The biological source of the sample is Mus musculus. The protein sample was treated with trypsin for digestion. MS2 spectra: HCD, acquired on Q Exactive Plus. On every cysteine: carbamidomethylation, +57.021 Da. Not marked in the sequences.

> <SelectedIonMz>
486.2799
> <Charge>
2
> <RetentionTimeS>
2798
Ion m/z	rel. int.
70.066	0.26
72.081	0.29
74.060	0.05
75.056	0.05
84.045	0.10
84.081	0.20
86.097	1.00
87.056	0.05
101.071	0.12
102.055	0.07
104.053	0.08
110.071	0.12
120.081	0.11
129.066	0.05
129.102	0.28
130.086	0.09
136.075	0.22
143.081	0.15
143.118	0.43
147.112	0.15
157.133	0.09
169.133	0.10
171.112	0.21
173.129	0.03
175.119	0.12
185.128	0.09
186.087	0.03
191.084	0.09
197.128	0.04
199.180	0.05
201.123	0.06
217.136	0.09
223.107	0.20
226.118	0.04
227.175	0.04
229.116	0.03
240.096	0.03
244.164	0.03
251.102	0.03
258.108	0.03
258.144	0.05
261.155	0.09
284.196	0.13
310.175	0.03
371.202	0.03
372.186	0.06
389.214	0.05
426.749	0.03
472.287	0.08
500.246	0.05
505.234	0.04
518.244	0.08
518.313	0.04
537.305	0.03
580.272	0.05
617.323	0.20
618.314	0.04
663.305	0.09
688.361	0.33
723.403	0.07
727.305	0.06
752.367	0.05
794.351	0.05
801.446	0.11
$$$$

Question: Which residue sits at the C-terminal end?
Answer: Lysine (K)

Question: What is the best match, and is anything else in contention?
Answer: GILAVEQNK
Chance of being right: 99%

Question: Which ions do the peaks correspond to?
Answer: 147.11 y1 | 261.16 y2 | 389.21 y3 | 617.32 y5 | 688.36 y6 | 801.45 y7 | 171.11 b2 | 284.20 b3 | 129.10 y1-H2O | 130.09 y1-NH3 | 371.20 y3-H2O | 372.19 y3-NH3 | 500.25 y4-H2O | 143.12 a2 | 157.13 int LA-CO | 185.13 int LA | 199.18 int IL-CO | 201.12 int VE-CO | 227.18 int IL | 229.12 int VE | 240.10 int EQ-H2O | 258.11 int EQ | 72.08 imm. V | 84.05 imm. E-H2O | 84.08 imm. K-NH3 | 86.10 imm. L/I | 87.06 imm. N | 101.07 imm. Q | 102.06 imm. E

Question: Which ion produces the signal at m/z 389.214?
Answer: m/z 389.214 is labelled y3, which refers to the last 3 residues (QNK), charge 1+.

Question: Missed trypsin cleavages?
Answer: Zero missed sites.

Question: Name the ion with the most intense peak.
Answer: That's imm. L/I at m/z 86.097, in other words the immonium ion of leucine or isoleucine.

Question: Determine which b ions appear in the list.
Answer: b2 and b3.